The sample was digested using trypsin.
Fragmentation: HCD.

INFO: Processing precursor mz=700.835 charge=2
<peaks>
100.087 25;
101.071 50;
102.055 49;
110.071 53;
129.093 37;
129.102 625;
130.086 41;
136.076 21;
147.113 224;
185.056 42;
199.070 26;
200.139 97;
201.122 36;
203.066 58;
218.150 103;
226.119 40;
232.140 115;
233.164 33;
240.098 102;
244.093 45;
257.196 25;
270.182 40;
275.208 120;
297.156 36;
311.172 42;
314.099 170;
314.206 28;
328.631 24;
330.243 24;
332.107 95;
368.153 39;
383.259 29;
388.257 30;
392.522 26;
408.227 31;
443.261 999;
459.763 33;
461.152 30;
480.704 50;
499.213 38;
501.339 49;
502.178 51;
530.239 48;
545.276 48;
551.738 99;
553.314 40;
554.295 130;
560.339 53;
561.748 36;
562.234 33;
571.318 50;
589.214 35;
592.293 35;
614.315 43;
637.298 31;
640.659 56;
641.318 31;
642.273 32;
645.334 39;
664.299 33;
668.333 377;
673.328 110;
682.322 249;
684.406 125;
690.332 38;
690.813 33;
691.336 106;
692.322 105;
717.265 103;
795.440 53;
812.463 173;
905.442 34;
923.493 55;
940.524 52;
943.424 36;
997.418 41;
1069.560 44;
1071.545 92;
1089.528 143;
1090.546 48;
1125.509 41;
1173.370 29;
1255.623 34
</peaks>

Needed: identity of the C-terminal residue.
K, lysine.

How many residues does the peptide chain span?
Its length is 12 residues.

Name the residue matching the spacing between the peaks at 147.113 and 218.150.
Observed 71.037, residue mass 71.037, matched to alanine (A).

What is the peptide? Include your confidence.
DSEEQQLQPQAK [99%]

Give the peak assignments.
147.113 [y1], 218.150 [y2], 443.261 [y4], 571.318 [y5], 684.406 [y6], 812.463 [y7], 940.524 [y8], 1069.560 [y9], 203.066 [b2], 332.107 [b3], 461.152 [b4], 589.214 [b5], 717.265 [b6], 129.102 [y1-H2O], 130.086 [y1-NH3], 200.139 [y2-H2O], 201.122 [y2-NH3], 554.295 [y5-NH3], 795.440 [y7-NH3], 923.493 [y8-NH3], 185.056 [b2-H2O], 314.099 [b3-H2O], 692.322 [prec-NH3²⁺], 297.156 [internal-PQA], 101.071 [imm. Q], 102.055 [imm. E]